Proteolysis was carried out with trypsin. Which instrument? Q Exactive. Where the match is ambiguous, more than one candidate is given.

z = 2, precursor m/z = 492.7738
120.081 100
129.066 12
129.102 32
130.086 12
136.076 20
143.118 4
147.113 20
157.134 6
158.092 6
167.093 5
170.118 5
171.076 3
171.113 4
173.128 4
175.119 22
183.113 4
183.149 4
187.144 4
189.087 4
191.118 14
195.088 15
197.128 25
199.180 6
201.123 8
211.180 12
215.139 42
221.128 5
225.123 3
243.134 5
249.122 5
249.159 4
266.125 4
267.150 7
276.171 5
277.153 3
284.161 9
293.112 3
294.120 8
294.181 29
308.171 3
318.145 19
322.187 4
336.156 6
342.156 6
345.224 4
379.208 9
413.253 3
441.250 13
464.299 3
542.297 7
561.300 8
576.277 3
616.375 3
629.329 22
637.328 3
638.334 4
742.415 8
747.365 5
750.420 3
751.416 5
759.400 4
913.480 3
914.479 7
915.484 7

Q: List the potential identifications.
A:
1. EIISTFFK (confidence 99%)

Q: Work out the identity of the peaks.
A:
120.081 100 F immonium
129.066 12 unassigned
129.102 32 y1-H2O
130.086 12 y1-NH3
136.076 20 unassigned
143.118 4 unassigned
147.113 20 y1
157.134 6 unassigned
158.092 6 unassigned
167.093 5 unassigned
170.118 5 unassigned
171.076 3 int(ST-H2O)
171.113 4 unassigned
173.128 4 int(IS-CO)
175.119 22 unassigned
183.113 4 int(IS-H2O)
183.149 4 unassigned
187.144 4 unassigned
189.087 4 int(ST)
191.118 14 unassigned
195.088 15 unassigned
197.128 25 unassigned
199.180 6 unassigned
201.123 8 int(IS)
211.180 12 unassigned
215.139 42 a2
221.128 5 int(TF-CO)
225.123 3 b2-H2O
243.134 5 b2
249.122 5 int(TF)
249.159 4 unassigned
266.125 4 unassigned
267.150 7 unassigned
276.171 5 y2-H2O
277.153 3 y2-NH3
284.161 9 unassigned
293.112 3 unassigned
294.120 8 unassigned
294.181 29 y2
308.171 3 unassigned
318.145 19 int(STF-H2O)
322.187 4 unassigned
336.156 6 int(STF)
342.156 6 unassigned
345.224 4 unassigned
379.208 9 unassigned
413.253 3 unassigned
441.250 13 y3
464.299 3 unassigned
542.297 7 y4
561.300 8 unassigned
576.277 3 unassigned
616.375 3 unassigned
629.329 22 y5
637.328 3 unassigned
638.334 4 unassigned
742.415 8 y6
747.365 5 unassigned
750.420 3 unassigned
751.416 5 unassigned
759.400 4 unassigned
913.480 3 unassigned
914.479 7 unassigned
915.484 7 unassigned

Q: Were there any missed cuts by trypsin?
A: No, none.

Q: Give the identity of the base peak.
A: For m/z 120.081, the assignment is F immonium: the immonium ion of phenylalanine.

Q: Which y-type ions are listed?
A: y1, y2, y3, y4, y5 and y6.

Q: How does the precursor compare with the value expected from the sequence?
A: Since the calculated m/z is 492.7737, the error works out to +0.3 ppm.